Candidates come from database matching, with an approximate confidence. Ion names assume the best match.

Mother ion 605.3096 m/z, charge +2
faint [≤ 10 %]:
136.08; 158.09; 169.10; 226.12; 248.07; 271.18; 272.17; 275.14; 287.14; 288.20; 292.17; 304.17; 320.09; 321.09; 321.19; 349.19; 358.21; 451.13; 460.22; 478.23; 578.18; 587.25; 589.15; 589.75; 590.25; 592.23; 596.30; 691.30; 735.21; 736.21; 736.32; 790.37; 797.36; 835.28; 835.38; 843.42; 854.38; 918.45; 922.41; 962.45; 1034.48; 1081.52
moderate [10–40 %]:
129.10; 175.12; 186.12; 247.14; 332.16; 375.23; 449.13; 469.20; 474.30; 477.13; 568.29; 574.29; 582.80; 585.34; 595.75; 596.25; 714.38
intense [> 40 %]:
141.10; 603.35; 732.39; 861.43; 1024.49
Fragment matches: [(175.12, "y1 +R"), (288.20, "y2 +L"), (375.23, "y3 +S"), (474.30, "y4 +V"), (603.35, "y5 +E"), (732.39, "y6 +E"), (861.43, "y7 +E"), (1024.49, "y8 +Y"), (186.12, "b1 +[Carbamidomethyl]-K"), (349.19, "b2 +Y"), (478.23, "b3 +E"), (736.32, "b5 +EE"), (835.38, "b6 +V"), (922.41, "b7 +S"), (158.09, "y1-NH3"), (271.18, "y2-NH3"), (358.21, "y3-NH3"), (585.34, "y5-H2O"), (714.38, "y6-H2O"), (843.42, "y7-H2O"), (332.16, "b2-NH3"), (460.22, "b3-H2O"), (590.25, "b4-NH3"), (321.19, "a2"), (596.30, "precursor-H2O++"), (136.08, "imm Y")]
First choice: [Carbamidomethyl]-KYEEEVSLR
How sure: 0.65
Could also be: K[Carbamidomethyl]YEEEVSLR (prob. 0.25)
Same sequence; the site is what is uncertain.

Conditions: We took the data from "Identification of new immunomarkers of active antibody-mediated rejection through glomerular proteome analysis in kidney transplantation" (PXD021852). Sample origin: Homo sapiens. The sample: material: laser-microdissected glomeruli from FFPE kidney allograft biopsy. The sample was digested using trypsin. Measured on Orbitrap Fusion Lumos.